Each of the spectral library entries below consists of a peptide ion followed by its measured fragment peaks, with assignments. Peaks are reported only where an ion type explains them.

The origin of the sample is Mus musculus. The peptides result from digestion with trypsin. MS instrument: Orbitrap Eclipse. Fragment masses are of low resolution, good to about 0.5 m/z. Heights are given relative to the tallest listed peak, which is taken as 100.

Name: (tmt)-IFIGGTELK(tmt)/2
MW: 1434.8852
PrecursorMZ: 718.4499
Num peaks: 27
315.26 64 a1
343.23 96 b1
376.29 44 y1
462.33 16 a2
489.39 36 y2
490.35 100 b2
491.28 7 b2 13C
575.41 9 a3
603.47 46 b3
604.31 4 b3 13C
618.40 16 y3
660.50 21 b4
661.61 3 b4 13C
709.47 13 prec-18(2+)
776.43 25 y5
815.45 3 y6-18
818.46 11 b6
833.53 98 y6
834.72 3 y6 13C
946.59 49 y7
947.60 34 b7
948.49 6 b7 13C
1060.57 17 b8
1061.44 2 b8 13C
1075.71 3 y8-18
1093.69 85 y8
1094.68 16 y8 13C
Match confidence: 0.99

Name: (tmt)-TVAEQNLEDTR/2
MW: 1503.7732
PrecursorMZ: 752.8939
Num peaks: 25
259.11 7 y2-17
276.16 100 y2
303.33 9 a1
331.24 18 b1
391.23 7 y3
412.36 3 b2-18
430.24 12 b2
473.25 2 a3
501.33 16 b3
602.36 4 a4
630.49 20 b4
740.48 3 b5-18
758.40 14 b5
858.31 3 y7-17
872.46 13 b6
873.46 3 b6 13C
875.30 6 y7
985.54 4 b7
1004.44 7 y8
1075.43 14 y9
1076.26 2 y9 13C
1114.61 5 b8
1174.52 12 y10
1229.58 22 b9
1230.52 3 b9 13C
Match confidence: 0.99

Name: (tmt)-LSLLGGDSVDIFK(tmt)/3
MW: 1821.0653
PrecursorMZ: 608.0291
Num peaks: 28
315.33 5 a1
343.31 10 b1
376.30 42 y1
377.25 7 y1 13C
430.26 14 b2
523.37 100 y2
524.38 19 y2 13C
543.45 35 b3
544.38 8 b3 13C
636.42 22 y3
637.47 5 y3 13C
656.49 47 b4
657.69 15 b4 13C
713.44 16 b5
714.59 6 b5 13C
751.51 48 y4
752.67 14 y4 13C
770.50 12 b6
771.64 4 b6 13C
850.49 2 y5
885.51 26 b7
886.48 12 b7 13C
954.51 23 b8-18
955.58 10 b8-18 13C
972.57 25 b8
973.56 6 b8 13C
1186.65 30 b10
1187.63 14 b10 13C
Match confidence: 0.99

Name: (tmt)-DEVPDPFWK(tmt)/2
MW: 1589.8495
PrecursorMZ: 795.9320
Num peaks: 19
345.19 25 b1
376.29 40 y1
446.26 27 a2
474.29 74 b2
545.37 22 a3 or y2-17
555.19 4 b3-18
562.25 23 y2
573.27 36 b3
709.48 9 y3
785.42 67 b5
786.42 8 b5 13C
806.45 100 y4
921.44 4 y5
1018.57 32 y6
1029.49 9 b7
1117.55 6 y7
1215.58 2 b8
1228.68 2 y8-18
1246.77 3 y8
Match confidence: 0.99

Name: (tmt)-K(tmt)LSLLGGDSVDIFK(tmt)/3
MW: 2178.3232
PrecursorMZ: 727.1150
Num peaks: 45
294.31 7 b1(2+)
350.85 13 b2(2+)
376.32 33 y1
377.30 6 y1 13C
394.51 54 b3(2+)
451.08 59 b4(2+)
507.69 45 b5(2+)
523.36 51 y2
524.51 19 y2 13C
536.22 22 b6(2+)
564.34 6 b7(2+)
587.39 9 b1
621.76 44 b8(2+)
636.44 32 y3
637.60 13 y3 13C
656.34 8 b9-18(2+)
665.78 50 b9(2+)
721.49 15 prec-18(3+)
751.47 40 y4
752.67 23 y4 13C
772.91 100 b11(2+)
787.55 7 b3
788.62 4 b3 13C
829.39 13 b12(2+)
850.54 7 y5
851.56 4 y5 13C
872.65 3 a4
900.62 9 b4
901.61 5 b4 13C
937.56 15 y6
938.52 9 y6 13C
1013.69 50 b5
1052.59 4 y7
1053.61 2 y7 13C
1070.77 3 b6
1109.59 5 y8
1110.62 3 y8 13C
1166.68 16 y9
1167.61 12 y9 13C
1242.80 6 b8
1243.74 5 b8 13C
1279.65 6 y10
1280.75 5 y10 13C
1329.75 2 b9
1330.81 2 b9 13C
Match confidence: 0.99